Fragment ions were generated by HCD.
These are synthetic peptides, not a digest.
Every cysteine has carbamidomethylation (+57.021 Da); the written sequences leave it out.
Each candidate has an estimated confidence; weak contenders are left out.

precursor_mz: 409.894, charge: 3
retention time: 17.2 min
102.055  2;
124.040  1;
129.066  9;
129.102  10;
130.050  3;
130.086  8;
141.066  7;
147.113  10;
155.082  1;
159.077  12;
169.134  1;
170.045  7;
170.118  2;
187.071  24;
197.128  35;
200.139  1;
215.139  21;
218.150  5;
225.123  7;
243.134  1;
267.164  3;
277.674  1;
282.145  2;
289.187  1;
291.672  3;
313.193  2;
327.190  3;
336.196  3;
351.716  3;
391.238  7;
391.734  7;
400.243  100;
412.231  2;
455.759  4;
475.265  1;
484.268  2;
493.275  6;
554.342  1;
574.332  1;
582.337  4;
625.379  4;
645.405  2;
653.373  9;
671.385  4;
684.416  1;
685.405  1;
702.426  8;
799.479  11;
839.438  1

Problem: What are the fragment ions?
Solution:
147.113  y1 +K
218.150  y2 +A
289.187  y3 +A
645.405  y6 +TRV
702.426  y7 +G
351.716  y7 2+
799.479  y8 +P
400.243  y8 2+
493.275  y10 2+ +GE
243.134  b2 +EI
129.102  y1-H2O
130.086  y1-NH3
200.139  y2-H2O
684.416  y7-H2O
685.405  y7-NH3
391.238  y8-H2O 2+
391.734  y8-NH3 2+
455.759  y9-H2O 2+
484.268  y10-H2O 2+
225.123  b2-H2O
282.145  b3-H2O
102.055  a1
215.139  a2
141.066  internal GT-H2O
155.082  internal PG
159.077  internal GT
187.071  internal GE
412.231  internal PGTR
582.337  internal PGTRVA

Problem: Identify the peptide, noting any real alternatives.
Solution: EIGEPGTRVAAK (prob. 99%)

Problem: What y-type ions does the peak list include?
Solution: y1, y2, y3, y6, y7, y8 and y10.

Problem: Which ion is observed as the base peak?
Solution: m/z 400.243, ion y8 2+, the last 8 residues (PGTRVAAK), charge 2+.

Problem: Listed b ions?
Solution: b2.

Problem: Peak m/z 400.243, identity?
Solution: The m/z 400.243 peak is y8 2+, meaning the last 8 residues (PGTRVAAK), charge 2+.